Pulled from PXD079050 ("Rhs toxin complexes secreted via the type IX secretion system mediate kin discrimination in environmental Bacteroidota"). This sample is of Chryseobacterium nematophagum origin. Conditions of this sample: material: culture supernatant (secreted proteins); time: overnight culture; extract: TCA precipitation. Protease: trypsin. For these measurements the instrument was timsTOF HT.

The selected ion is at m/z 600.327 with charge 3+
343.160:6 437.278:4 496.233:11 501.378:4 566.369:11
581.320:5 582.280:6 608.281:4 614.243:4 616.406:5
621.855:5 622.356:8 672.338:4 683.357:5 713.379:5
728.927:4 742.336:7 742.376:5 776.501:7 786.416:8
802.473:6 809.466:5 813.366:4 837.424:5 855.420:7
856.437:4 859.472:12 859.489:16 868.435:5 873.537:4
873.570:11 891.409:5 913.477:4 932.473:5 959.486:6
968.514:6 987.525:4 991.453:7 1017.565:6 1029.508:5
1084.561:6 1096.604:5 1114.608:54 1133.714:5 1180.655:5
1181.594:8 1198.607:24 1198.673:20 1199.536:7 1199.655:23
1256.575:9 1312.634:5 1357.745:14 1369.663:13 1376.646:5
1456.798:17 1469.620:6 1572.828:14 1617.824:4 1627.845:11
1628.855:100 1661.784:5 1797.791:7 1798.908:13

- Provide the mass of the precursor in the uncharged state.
  1797.959 Da, obtained as 3 × (m/z − 1.00728).

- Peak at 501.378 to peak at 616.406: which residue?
  The spacing comes out at 115.028. That corresponds to aspartate (D), residue mass 115.027.

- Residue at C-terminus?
  K (lysine).

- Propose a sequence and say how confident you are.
  GLGDVDKPSAGGEDKIIK (almost certain, 99%)

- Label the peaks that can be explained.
  m/z 343.160: b4
m/z 501.378: y4
m/z 581.320: y17^3
m/z 616.406: y5
m/z 621.855: y12^2
m/z 786.416: y15^2
m/z 802.473: y7
m/z 859.489: y8
m/z 1017.565: y10
m/z 1096.604: y11-H2O
m/z 1114.608: y11
m/z 1357.745: y13
m/z 1456.798: y14
m/z 1628.855: y16